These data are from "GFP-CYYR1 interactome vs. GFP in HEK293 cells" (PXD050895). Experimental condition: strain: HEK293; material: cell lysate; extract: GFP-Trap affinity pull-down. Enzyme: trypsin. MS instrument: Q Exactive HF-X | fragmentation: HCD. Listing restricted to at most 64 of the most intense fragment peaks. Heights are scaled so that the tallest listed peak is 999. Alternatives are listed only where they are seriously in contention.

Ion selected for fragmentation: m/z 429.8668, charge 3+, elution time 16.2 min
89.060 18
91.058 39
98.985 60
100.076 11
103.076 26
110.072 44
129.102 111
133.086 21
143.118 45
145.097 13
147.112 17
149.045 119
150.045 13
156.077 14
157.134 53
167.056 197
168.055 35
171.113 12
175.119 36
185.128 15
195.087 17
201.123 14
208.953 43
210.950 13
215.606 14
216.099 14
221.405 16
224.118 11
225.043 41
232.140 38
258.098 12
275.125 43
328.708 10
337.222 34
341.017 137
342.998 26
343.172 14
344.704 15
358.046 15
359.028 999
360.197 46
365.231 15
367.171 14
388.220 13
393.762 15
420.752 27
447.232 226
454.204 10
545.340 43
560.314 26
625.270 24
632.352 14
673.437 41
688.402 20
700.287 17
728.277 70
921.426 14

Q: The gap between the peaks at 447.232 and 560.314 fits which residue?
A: The interval measures 113.082 and matches leucine or isoleucine (L/I), residue mass 113.084.

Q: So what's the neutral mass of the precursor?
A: By the relation M = (m/z − 1.00728) × 3, M is 1286.579 Da.

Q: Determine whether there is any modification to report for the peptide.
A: Nope.

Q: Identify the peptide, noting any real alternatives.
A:
#1 ATGHSGGGCISQGR	very high, 99%

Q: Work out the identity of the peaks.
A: 447.232: y4 | 728.277: b9 | 360.197: y3 | 110.072: imm(H) | 232.140: y2 | 175.119: y1 | 560.314: y5 | 625.270: b8 | 700.287: a9 | 215.606: y4-NH3^2 | 921.426: y10 | 343.172: y3-NH3 | 367.171: b4 | 145.097: a2 | 224.118: y4^2 | 454.204: b5

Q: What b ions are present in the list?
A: b4, b5, b8 and b9.

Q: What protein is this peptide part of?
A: Ketosamine-3-kinase (FN3KRP, Q9HA64), residues 16 to 29.

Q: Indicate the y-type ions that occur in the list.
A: y1, y2, y3, y4, y5 and y10.

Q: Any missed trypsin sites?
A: None were missed.